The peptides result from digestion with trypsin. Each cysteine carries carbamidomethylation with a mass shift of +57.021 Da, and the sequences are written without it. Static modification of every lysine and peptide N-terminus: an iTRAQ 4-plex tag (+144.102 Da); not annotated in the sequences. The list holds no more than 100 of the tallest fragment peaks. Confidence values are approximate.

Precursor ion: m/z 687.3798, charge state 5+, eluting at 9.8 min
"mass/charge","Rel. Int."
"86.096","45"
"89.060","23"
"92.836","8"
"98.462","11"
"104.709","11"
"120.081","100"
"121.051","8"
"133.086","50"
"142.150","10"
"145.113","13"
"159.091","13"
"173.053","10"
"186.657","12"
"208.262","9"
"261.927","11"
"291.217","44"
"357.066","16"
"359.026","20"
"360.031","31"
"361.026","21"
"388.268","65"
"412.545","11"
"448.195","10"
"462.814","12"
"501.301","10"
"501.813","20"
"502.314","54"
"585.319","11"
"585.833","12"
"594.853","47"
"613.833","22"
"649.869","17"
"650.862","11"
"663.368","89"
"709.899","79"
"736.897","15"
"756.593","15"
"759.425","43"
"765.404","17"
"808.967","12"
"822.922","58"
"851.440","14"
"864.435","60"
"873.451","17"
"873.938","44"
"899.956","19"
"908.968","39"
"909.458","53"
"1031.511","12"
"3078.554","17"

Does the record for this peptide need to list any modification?
No, none.

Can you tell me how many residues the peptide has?
Residues: 27.

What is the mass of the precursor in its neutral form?
The expression (m/z − 1.00728) × 5 evaluates to 3431.863 Da.

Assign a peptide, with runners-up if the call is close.
LDLQNGRIDGVFGDTAVVTEWLKDNPK (99%)

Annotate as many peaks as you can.
291.217 [y1]; 388.268 [y2]; 502.314 [y3]; 501.813 [y6(2+)]; 594.853 [y7(2+)]; 709.899 [y9(2+)]; 759.425 [y10(2+)]; 808.967 [y11(2+)]; 585.319 [b9(2+)]; 613.833 [b10(2+)]; 663.368 [b11(2+)]; 736.897 [b12(2+)]; 765.404 [b13(2+)]; 822.922 [b14(2+)]; 873.451 [b15(2+)]; 908.968 [b16(2+)]; 650.862 [y8-17(2+)]; 864.435 [b15-18(2+)]; 899.956 [b16-18(2+)]; 86.096 [immonium L/I]; 120.081 [immonium F]; 159.091 [immonium W]

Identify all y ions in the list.
y1, y2, y3, y6, y7, y9, y10 and y11.